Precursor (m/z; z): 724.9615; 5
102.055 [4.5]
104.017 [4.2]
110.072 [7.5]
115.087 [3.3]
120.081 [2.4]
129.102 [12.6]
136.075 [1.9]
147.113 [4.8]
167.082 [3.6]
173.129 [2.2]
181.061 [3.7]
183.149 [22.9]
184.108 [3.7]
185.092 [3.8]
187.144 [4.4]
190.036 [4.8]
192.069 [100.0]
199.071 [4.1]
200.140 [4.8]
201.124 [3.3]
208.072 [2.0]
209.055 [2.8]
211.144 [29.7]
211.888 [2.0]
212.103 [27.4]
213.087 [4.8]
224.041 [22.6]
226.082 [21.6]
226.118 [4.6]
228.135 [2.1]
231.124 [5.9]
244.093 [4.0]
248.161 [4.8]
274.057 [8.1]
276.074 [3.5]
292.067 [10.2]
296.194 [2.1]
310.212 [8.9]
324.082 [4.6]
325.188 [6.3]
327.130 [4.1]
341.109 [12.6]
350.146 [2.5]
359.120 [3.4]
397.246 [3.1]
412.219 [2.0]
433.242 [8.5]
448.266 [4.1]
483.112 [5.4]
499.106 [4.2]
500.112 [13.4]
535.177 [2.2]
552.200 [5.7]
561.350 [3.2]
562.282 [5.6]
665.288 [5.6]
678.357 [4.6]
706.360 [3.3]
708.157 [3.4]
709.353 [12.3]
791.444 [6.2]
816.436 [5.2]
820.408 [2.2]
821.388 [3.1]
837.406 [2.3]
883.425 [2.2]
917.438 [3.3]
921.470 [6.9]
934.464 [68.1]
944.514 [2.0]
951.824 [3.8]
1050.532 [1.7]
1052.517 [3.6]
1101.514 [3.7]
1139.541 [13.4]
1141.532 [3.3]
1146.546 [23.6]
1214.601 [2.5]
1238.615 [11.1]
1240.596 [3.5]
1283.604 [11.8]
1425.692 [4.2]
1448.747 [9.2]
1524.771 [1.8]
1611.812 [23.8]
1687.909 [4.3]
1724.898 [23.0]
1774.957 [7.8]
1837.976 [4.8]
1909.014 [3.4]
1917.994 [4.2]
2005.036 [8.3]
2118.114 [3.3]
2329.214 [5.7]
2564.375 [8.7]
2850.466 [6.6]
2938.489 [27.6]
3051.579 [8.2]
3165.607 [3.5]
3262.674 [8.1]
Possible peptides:
1. ENDPNLSGDDVREGLTAIISIKHPDPQFEGQTK [0.99]
PTMs: none
Calculated monoisotopic mass: 3619.7754 Da
Explained intensity: 42%
Bond coverage: 20 of 32
Measured neutral mass: 3619.771 Da
Order not fixed by the main ion series: E1-N2, S7-D10, V11-T16, I21-K22, P24-D25, G30-Q31
Labelled peaks: {"102.06": "a1+", "110.07": "immonium H", "120.08": "immonium F", "129.10": "y1-H2O+", "147.11": "y1+", "226.08": "b2-H2O+", "244.09": "b2+", "248.16": "y2+", "325.19": "PNL internal", "327.13": "NDP internal", "341.11": "b3-H2O+", "350.15": "HPD internal", "359.12": "b3+", "412.22": "PNLS internal", "433.24": "y4+", "552.20": "b5-H2O+", "562.28": "y5+", "665.29": "b6-H2O+", "709.35": "y6+", "837.41": "y7+", "917.44": "y8-NH3+", "934.46": "y8+", "1146.55": "y10+", "1283.60": "y11+", "1524.77": "y13+", "1611.81": "y14+", "1724.90": "y15+", "1837.98": "y16+", "1909.01": "y17+", "2564.38": "y23+", "2938.49": "y27+", "3051.58": "y28+", "3165.61": "y29+", "3262.67": "y30+"}

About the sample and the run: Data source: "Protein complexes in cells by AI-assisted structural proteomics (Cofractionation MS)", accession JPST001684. Sampled organism(s): Bacillus subtilis subsp. subtilis str. 168. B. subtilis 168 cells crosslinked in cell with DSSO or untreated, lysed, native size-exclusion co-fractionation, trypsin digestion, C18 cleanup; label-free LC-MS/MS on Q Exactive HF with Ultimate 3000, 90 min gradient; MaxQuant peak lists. Conditions of this sample: strain: 168. Proteolysis: trypsin.